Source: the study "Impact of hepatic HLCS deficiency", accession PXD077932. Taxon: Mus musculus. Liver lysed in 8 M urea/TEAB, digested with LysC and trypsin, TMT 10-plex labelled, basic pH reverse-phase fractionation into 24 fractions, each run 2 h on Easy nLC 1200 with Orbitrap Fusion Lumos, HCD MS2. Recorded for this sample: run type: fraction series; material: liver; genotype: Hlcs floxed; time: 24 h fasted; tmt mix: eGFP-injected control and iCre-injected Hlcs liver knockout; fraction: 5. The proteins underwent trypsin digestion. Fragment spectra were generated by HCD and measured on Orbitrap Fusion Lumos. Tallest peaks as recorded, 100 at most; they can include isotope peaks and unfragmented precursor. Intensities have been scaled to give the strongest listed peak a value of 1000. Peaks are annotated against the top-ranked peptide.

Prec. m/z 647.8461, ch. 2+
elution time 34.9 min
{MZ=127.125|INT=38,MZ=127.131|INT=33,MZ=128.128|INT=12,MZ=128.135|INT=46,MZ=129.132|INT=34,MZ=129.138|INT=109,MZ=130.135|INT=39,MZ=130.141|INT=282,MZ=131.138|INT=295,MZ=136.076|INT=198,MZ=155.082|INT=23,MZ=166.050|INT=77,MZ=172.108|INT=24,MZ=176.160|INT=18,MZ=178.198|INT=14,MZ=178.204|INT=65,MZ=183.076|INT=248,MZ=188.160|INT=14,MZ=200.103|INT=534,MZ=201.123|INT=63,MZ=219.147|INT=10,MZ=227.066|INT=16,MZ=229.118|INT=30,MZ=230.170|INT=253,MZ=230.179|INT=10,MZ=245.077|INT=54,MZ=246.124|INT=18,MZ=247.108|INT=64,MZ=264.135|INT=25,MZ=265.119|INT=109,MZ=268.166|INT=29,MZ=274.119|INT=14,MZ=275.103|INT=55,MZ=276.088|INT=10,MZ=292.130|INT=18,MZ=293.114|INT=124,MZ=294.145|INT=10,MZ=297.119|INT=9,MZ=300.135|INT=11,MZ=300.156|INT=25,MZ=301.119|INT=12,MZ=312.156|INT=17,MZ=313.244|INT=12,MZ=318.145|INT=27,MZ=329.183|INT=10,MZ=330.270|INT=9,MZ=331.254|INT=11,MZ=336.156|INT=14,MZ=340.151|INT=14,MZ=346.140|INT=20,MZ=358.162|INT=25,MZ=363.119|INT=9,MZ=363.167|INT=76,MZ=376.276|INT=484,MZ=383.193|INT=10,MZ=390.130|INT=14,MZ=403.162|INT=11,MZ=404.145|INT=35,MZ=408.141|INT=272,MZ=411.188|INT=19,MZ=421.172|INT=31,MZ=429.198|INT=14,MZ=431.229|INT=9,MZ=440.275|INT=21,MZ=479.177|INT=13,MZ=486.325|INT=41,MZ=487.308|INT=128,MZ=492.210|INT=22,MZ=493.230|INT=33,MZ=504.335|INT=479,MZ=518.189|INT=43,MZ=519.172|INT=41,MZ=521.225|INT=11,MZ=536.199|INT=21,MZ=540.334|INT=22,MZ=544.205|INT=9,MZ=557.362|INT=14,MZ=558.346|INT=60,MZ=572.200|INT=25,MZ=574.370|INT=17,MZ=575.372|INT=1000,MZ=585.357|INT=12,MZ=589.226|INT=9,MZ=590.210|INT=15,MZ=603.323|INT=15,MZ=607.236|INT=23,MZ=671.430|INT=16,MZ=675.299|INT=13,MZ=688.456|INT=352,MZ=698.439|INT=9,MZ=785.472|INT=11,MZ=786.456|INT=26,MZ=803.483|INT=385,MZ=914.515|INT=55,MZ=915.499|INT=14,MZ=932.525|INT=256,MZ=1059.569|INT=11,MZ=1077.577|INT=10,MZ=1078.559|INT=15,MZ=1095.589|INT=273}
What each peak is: {"376.276": "y1 +K[TMT6plex]", "504.335": "y2 +Q", "575.372": "y3 +A", "688.456": "y4 +I", "803.483": "y5 +D", "932.525": "y6 +E", "1095.589": "y7 +Y", "200.103": "b2 +AQ", "363.167": "b3 +Y", "492.210": "b4 +E", "607.236": "b5 +D", "486.325": "y2-H2O", "487.308": "y2-NH3", "557.362": "y3-H2O", "558.346": "y3-NH3", "671.430": "y4-NH3", "785.472": "y5-H2O", "786.456": "y5-NH3", "914.515": "y6-H2O", "915.499": "y6-NH3", "1077.577": "y7-H2O", "1078.559": "y7-NH3", "603.323": "y8-H2O²⁺", "183.076": "b2-NH3", "346.140": "b3-NH3", "589.226": "b5-H2O", "590.210": "b5-NH3", "172.108": "a2", "201.123": "int(DI-CO)", "227.066": "int(ED-H2O)", "229.118": "int(DI)", "245.077": "int(ED)", "264.135": "int(QY-CO)", "265.119": "int(YE-CO)", "275.103": "int(YE-H2O)", "292.130": "int(QY)", "293.114": "int(YE)", "300.156": "int(DIA)", "340.151": "int(EDI-H2O)", "358.162": "int(EDI)", "390.130": "int(YED-H2O)", "403.162": "int(QYE-H2O)", "408.141": "int(YED)", "421.172": "int(QYE)", "429.198": "int(EDIA)", "521.225": "int(YEDI)", "536.199": "int(QYED)", "136.076": "Y immonium", "230.170": "whole tag", "127.125": "tag reporter", "127.131": "tag reporter", "128.128": "tag reporter", "128.135": "tag reporter", "129.132": "tag reporter", "129.138": "tag reporter", "130.135": "tag reporter", "130.141": "tag reporter", "131.138": "tag reporter"}
Shortlist: {"AQYEDIAQK[TMT6plex]": "firm, 99%"}
Chemical formula: C54[13C]4H92N13[15N]O19
Theoretical neutral mass: 1293.6768 Da
Mass error: +0.7 ppm
Backbone bonds with an ion: 7 of 8
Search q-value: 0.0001
Measured neutral mass: 1293.678 Da
Order not shown by the fragments: A1-Q2